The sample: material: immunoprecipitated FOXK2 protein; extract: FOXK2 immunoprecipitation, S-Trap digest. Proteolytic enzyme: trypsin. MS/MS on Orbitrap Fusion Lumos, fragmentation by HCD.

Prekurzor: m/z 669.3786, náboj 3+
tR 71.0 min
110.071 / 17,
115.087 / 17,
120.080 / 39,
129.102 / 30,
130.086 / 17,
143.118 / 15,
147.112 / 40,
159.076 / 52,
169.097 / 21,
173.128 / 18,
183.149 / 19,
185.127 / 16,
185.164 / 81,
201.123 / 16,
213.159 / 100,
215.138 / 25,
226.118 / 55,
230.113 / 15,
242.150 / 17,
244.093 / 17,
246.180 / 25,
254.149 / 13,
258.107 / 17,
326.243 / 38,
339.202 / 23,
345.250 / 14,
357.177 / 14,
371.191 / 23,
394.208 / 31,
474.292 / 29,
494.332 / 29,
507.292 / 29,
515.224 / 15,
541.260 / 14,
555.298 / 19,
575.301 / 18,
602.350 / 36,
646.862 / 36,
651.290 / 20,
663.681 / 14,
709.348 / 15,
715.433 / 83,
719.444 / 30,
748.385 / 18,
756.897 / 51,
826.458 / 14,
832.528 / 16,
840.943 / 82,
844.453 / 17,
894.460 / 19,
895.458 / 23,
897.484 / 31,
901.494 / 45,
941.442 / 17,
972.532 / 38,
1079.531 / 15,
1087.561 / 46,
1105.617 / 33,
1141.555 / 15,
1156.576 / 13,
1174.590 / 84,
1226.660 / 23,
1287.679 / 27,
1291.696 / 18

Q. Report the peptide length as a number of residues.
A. The peptide is 18 residues long.

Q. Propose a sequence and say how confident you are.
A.
- LVLPAPQISDAE(cam)LQEVVK: probable

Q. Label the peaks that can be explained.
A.
| m/z | ion |
|---|---|
| 129.10 | y1-H2O |
| 130.09 | y1-NH3 |
| 147.11 | y1 |
| 169.10 | int PA |
| 173.13 | y3 2+ |
| 185.16 | a2 |
| 201.12 | int IS |
| 213.16 | b2 |
| 226.12 | int PQ |
| 230.11 | int AE(cam)-CO |
| 242.15 | int QI |
| 246.18 | y2 |
| 258.11 | int AE(cam) |
| 326.24 | b3 |
| 339.20 | int PQI |
| 345.25 | y3 |
| 357.18 | int QEV |
| 371.19 | int AE(cam)L |
| 394.21 | int PAPQ |
| 474.29 | y4 |
| 494.33 | b5 |
| 507.29 | int PAPQI |
| 541.26 | int PQISD |
| 602.35 | y5 |
| 715.43 | y6 |
| 719.44 | b7 |
| 748.39 | y13-NH3 2+ |
| 756.90 | y13 2+ |
| 832.53 | b8 |
| 840.94 | y15 2+ |
| 897.48 | y16 2+ |
| 901.49 | y7 |
| 972.53 | y8 |
| 1087.56 | y9 |
| 1105.62 | b11 |
| 1156.58 | y10-H2O |
| 1174.59 | y10 |
| 1287.68 | y11 |
| 1291.70 | b12 |

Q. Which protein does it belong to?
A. Cell division cycle 5-like protein (CDC5L, Q99459), residues 295 to 312.